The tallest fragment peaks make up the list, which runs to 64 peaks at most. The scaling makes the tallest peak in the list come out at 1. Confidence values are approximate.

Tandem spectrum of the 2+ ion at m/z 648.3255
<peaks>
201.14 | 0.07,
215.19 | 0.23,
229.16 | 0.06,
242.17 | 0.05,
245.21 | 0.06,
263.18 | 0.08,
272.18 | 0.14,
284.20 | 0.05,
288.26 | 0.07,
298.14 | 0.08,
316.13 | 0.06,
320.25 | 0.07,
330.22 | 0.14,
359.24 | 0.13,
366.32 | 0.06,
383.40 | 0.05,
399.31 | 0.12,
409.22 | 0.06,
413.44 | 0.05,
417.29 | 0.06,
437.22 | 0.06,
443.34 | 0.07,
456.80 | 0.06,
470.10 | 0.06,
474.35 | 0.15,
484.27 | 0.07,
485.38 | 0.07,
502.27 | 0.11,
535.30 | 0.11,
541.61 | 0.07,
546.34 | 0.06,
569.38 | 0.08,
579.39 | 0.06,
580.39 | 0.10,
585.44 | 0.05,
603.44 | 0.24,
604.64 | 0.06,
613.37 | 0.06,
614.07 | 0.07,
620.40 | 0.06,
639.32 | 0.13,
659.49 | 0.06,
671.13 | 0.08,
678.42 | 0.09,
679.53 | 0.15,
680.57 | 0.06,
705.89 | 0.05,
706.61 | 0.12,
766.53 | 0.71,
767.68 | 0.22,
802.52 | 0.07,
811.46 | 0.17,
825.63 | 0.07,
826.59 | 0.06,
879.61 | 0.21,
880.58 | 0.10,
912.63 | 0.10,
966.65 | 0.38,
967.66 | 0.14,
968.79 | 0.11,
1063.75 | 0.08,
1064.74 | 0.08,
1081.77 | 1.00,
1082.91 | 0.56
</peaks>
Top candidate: TLDSLYEDAIR [very high]
Modifications: none; Error: -3.1 ppm; Neutral mass: 1294.636 Da; Specificity: one end was not made by the enzyme; Residues whose order the peaks leave open: T1-L2, I10-R11
Annotation:
<peaks>
201.14 | 0.07 unassigned,
215.19 | 0.23 b2,
229.16 | 0.06 unassigned,
242.17 | 0.05 unassigned,
245.21 | 0.06 unassigned,
263.18 | 0.08 unassigned,
272.18 | 0.14 unassigned,
284.20 | 0.05 unassigned,
288.26 | 0.07 y2,
298.14 | 0.08 unassigned,
316.13 | 0.06 unassigned,
320.25 | 0.07 unassigned,
330.22 | 0.14 b3,
359.24 | 0.13 y3,
366.32 | 0.06 unassigned,
383.40 | 0.05 unassigned,
399.31 | 0.12 b4-H2O,
409.22 | 0.06 unassigned,
413.44 | 0.05 unassigned,
417.29 | 0.06 b4,
437.22 | 0.06 unassigned,
443.34 | 0.07 unassigned,
456.80 | 0.06 unassigned,
470.10 | 0.06 unassigned,
474.35 | 0.15 y4,
484.27 | 0.07 unassigned,
485.38 | 0.07 unassigned,
502.27 | 0.11 unassigned,
535.30 | 0.11 unassigned,
541.61 | 0.07 unassigned,
546.34 | 0.06 unassigned,
569.38 | 0.08 unassigned,
579.39 | 0.06 unassigned,
580.39 | 0.10 unassigned,
585.44 | 0.05 y5-H2O,
603.44 | 0.24 y5,
604.64 | 0.06 unassigned,
613.37 | 0.06 unassigned,
614.07 | 0.07 unassigned,
620.40 | 0.06 unassigned,
639.32 | 0.13 prec-H2O^2+,
659.49 | 0.06 unassigned,
671.13 | 0.08 unassigned,
678.42 | 0.09 unassigned,
679.53 | 0.15 unassigned,
680.57 | 0.06 unassigned,
705.89 | 0.05 unassigned,
706.61 | 0.12 unassigned,
766.53 | 0.71 y6,
767.68 | 0.22 y6 isotope,
802.52 | 0.07 unassigned,
811.46 | 0.17 unassigned,
825.63 | 0.07 unassigned,
826.59 | 0.06 unassigned,
879.61 | 0.21 y7,
880.58 | 0.10 y7 isotope,
912.63 | 0.10 unassigned,
966.65 | 0.38 y8,
967.66 | 0.14 y8 isotope,
968.79 | 0.11 unassigned,
1063.75 | 0.08 unassigned,
1064.74 | 0.08 unassigned,
1081.77 | 1.00 y9,
1082.91 | 0.56 y9 isotope
</peaks>

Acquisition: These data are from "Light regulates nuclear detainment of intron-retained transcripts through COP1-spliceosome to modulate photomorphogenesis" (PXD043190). Taxonomy: Arabidopsis thaliana. Sample conditions: genotype: DCS4 overexpression (Flag tag); treatment: immunoprecipitation bait DCS4 (Flag tag). Enzymatic digestion was performed using trypsin. Instrument: Orbitrap Fusion (fragmentation by HCD). Low-resolution MS/MS; allow 0.5 m/z on fragment masses.